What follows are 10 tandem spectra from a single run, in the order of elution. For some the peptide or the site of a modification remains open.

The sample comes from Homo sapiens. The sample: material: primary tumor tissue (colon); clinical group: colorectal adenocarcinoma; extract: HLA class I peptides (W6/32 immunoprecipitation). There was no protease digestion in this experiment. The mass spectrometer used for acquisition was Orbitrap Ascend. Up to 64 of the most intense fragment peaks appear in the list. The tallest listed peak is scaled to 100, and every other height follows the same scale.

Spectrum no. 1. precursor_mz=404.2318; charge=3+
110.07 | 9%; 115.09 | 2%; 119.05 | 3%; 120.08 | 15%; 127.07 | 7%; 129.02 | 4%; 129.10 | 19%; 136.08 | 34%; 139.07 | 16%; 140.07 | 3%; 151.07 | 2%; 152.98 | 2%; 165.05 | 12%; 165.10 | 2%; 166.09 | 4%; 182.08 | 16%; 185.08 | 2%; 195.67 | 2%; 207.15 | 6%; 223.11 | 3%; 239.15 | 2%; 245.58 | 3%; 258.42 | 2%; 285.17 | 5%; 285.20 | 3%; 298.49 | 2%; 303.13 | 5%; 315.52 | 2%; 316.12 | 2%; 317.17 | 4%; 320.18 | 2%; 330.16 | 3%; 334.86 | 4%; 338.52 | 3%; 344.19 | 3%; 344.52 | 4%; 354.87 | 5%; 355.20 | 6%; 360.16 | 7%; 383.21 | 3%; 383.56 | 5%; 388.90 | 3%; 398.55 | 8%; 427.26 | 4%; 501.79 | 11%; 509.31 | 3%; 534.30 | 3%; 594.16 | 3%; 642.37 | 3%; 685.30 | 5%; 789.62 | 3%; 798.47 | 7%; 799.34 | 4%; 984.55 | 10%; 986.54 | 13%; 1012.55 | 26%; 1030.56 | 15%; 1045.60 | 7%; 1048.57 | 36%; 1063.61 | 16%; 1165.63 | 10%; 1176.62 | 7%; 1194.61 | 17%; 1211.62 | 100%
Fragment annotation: none made
Peptide call: unknown

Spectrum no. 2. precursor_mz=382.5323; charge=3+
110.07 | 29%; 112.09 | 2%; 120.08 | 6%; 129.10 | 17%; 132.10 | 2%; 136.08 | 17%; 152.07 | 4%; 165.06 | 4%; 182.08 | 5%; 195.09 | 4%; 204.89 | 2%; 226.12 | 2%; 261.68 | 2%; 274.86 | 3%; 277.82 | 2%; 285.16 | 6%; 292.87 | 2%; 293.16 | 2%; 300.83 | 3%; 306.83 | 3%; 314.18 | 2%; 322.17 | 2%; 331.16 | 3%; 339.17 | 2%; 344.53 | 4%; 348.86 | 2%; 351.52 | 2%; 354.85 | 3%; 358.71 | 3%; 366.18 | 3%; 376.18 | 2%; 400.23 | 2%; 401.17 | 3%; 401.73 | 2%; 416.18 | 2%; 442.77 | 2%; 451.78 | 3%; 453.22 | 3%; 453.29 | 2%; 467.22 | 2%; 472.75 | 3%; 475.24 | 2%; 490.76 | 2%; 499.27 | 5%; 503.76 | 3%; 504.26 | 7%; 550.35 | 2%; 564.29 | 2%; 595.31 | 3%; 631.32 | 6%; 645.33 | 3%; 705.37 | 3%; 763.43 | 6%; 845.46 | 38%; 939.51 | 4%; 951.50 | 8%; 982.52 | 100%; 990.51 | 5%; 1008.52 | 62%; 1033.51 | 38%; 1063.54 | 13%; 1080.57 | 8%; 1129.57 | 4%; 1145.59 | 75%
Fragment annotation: none made
Peptide call: unknown

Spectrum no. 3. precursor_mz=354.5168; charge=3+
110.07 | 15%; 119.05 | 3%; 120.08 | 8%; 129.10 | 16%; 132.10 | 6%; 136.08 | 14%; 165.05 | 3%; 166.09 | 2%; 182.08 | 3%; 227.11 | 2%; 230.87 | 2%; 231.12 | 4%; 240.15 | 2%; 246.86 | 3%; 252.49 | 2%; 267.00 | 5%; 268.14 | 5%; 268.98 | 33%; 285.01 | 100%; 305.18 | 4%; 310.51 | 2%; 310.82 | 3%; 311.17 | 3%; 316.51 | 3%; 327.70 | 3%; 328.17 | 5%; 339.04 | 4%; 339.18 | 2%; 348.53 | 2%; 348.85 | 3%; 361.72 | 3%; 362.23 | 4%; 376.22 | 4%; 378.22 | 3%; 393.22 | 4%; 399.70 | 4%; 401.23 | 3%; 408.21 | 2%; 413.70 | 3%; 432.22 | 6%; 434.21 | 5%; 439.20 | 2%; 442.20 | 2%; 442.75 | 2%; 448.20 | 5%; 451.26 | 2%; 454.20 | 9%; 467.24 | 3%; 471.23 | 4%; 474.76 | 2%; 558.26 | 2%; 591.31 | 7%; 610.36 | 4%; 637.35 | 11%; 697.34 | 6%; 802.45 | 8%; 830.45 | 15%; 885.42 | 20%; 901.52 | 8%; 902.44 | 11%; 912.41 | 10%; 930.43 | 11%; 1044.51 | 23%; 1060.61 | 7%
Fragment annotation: y_1+ (132.10), y_5+ (591.31), y_8++ (467.24), b_4+ (471.23), b_5+ (558.26), b_2-NH3+ (268.14), b_3-NH3+ (339.18), b_4-NH3+ (454.20), b_4-H2O++ (227.11), b_6-NH3+ (697.34), b_7-NH3++ (413.70)
Peptide call: QRADSRESL
Estimated confidence: probable, 90%

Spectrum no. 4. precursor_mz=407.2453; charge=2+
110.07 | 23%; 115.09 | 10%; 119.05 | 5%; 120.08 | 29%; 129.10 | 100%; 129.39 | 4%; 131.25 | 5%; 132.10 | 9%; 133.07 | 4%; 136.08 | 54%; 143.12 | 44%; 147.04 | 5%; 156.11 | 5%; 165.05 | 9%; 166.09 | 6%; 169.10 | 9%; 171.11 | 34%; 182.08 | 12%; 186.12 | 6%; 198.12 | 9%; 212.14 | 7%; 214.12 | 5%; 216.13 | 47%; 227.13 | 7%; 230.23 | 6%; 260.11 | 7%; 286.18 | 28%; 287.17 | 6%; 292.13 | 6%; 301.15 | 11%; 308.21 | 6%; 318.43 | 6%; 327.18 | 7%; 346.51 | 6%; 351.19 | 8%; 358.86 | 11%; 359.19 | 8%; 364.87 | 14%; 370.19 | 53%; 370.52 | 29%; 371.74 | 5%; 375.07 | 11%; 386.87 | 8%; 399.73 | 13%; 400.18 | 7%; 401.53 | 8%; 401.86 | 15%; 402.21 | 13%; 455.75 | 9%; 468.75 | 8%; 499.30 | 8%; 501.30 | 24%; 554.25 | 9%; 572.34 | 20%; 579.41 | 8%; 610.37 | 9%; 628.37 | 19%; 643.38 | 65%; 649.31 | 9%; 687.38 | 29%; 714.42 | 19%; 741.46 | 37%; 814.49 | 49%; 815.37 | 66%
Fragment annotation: none made
Peptide call: no reliable match

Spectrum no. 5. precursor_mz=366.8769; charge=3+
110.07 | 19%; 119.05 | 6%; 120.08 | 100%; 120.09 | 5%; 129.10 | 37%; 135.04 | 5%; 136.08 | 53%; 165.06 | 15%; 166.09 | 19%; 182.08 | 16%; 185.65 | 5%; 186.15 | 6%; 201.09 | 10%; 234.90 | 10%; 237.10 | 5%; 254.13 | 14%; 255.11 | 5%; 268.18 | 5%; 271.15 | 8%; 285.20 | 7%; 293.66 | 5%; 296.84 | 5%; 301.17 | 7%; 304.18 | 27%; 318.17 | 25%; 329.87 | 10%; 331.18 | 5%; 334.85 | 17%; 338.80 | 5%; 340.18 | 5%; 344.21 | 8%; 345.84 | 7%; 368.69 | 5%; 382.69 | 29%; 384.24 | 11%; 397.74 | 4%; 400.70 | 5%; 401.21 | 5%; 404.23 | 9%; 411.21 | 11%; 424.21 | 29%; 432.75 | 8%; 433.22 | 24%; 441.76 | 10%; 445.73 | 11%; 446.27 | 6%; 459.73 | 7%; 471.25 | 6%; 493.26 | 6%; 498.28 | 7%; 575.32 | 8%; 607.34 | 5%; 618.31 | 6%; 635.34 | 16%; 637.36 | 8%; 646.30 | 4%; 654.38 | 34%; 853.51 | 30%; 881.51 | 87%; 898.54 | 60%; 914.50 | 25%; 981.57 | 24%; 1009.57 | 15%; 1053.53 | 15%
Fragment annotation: b_2+ (271.15), b_3+ (384.24), b_4+ (498.28), b_5+ (654.38), b_7+ (881.51), b_8+ (1009.57), y_2-NH3+ (201.09), b_2-NH3+ (254.13), b_5-NH3+ (637.36), b_7-NH3++ (432.75), a_7+ (853.51), a_8+ (981.57)
Peptide call: NRLNRLNQA
Estimated confidence: probable, 95%

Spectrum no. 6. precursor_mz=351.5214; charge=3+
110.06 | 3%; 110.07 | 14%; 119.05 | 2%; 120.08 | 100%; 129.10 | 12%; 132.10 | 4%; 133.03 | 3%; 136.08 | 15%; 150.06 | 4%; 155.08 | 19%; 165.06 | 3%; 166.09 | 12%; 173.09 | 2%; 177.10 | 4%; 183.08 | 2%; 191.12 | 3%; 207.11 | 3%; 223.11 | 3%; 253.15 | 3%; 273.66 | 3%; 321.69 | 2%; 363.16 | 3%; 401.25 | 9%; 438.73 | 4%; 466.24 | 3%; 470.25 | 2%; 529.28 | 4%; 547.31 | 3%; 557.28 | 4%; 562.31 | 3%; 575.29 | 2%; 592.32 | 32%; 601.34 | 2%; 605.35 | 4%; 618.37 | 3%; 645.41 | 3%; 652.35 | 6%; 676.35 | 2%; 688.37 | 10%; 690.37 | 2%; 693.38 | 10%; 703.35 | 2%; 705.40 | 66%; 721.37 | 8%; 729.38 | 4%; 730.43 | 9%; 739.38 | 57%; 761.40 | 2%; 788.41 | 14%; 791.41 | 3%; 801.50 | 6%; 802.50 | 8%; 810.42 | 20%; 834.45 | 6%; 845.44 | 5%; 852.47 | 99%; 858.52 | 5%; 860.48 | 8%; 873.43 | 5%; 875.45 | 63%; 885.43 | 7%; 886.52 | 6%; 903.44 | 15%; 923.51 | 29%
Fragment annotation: y_1+ (132.10), y_5+ (618.37), y_6+ (705.40), y_7+ (852.47), y_8+ (923.51), y_5-NH3+ (601.34), y_6-NH3+ (688.37), b_2-H2O+ (183.08), b_6-H2O+ (729.38), b_8-H2O+ (903.44), a_2+ (173.09), internal FSRR (547.31), immonium F (120.08)
Peptide call: EAFSRRSSL
Estimated confidence: secure, 98%

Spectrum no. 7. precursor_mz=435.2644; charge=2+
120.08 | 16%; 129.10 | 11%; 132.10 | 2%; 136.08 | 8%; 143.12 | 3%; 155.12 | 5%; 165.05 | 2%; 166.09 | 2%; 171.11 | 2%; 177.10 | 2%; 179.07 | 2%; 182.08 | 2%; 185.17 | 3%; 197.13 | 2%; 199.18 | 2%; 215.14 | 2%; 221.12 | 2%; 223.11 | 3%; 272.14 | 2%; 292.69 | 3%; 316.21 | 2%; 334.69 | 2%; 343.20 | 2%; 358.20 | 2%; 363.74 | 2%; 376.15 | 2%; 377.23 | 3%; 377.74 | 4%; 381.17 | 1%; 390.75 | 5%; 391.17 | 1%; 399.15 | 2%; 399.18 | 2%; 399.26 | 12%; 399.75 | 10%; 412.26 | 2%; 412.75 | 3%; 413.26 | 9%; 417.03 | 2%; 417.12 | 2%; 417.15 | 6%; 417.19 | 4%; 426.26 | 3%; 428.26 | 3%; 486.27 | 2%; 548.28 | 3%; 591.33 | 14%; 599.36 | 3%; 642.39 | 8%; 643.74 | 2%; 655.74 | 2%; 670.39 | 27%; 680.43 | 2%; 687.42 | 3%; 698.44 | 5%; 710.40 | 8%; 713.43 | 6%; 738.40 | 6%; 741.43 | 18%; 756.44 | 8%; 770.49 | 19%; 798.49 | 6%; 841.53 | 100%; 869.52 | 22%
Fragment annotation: none made
Peptide call: unidentified

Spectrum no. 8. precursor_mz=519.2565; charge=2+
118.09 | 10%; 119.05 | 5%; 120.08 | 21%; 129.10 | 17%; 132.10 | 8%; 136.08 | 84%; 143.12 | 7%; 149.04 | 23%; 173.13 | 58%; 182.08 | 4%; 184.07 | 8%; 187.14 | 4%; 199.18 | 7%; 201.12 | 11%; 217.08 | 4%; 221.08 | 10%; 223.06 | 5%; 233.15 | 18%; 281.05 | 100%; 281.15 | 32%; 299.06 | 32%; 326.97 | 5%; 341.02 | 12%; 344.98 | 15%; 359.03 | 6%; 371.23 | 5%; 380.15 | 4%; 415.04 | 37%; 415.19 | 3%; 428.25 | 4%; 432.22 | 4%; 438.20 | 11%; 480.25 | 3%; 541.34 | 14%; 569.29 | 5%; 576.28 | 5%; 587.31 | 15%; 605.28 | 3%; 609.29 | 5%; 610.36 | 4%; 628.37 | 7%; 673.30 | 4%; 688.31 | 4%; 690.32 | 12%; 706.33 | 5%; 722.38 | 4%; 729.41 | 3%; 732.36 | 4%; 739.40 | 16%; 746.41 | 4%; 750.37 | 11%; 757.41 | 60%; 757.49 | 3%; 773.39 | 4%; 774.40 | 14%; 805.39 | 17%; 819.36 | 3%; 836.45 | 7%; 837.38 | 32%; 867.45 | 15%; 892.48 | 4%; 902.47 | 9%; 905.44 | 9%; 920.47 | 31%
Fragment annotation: y_1+ (132.10), y_3+ (432.22), y_5+ (576.28), y_6+ (690.32), y_7+ (837.38), b_2+ (201.12), y_6-NH3+ (673.30), a_2+ (173.13), immonium F (120.08), immonium Y (136.08)
Peptide call: SLFNGSHYL
Estimated confidence: probable, 90%
Probably co-isolated: GLKELSEYV (2+), giving y_1+ (118.09), y_2+ (281.15), b_4+ (428.25), b_5+ (541.34), b_6+ (628.37), b_7+ (757.41), b_8+ (920.47)

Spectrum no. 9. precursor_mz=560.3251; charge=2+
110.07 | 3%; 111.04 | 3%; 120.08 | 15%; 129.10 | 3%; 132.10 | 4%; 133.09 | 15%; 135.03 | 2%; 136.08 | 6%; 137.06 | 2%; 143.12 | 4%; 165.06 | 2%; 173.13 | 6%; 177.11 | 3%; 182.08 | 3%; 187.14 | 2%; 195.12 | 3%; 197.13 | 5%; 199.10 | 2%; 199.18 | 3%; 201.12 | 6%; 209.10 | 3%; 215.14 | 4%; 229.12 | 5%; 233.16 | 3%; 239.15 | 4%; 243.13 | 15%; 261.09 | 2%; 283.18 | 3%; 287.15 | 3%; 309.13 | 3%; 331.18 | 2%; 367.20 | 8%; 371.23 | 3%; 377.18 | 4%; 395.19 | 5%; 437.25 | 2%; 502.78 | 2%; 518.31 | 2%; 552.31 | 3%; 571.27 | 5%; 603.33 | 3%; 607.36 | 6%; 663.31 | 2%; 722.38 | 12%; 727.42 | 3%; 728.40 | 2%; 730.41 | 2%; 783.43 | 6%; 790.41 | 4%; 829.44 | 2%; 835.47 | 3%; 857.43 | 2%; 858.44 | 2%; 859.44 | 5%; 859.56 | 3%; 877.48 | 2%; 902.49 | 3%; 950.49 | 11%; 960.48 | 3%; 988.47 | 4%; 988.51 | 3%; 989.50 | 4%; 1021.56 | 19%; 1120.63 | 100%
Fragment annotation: none made
Peptide call: none found

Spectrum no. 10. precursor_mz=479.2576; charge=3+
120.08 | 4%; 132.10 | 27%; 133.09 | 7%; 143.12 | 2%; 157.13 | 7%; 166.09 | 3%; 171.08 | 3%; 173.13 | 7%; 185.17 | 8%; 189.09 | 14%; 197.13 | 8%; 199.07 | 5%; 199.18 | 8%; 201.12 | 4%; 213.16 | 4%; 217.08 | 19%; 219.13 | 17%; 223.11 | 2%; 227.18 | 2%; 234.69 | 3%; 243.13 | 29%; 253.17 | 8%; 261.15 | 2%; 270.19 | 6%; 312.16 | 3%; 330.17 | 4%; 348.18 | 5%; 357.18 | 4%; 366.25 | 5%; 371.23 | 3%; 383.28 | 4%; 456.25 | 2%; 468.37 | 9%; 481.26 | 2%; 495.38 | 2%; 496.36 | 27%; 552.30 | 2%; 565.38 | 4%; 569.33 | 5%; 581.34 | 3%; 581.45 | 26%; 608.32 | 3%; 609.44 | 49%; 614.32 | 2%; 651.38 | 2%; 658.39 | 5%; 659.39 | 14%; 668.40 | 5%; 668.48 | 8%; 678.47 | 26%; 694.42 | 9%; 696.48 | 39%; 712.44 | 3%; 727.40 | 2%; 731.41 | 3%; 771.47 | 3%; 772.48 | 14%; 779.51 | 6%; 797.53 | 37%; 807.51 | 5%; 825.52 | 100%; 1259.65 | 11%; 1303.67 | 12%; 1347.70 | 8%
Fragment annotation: none made
Peptide call: unknown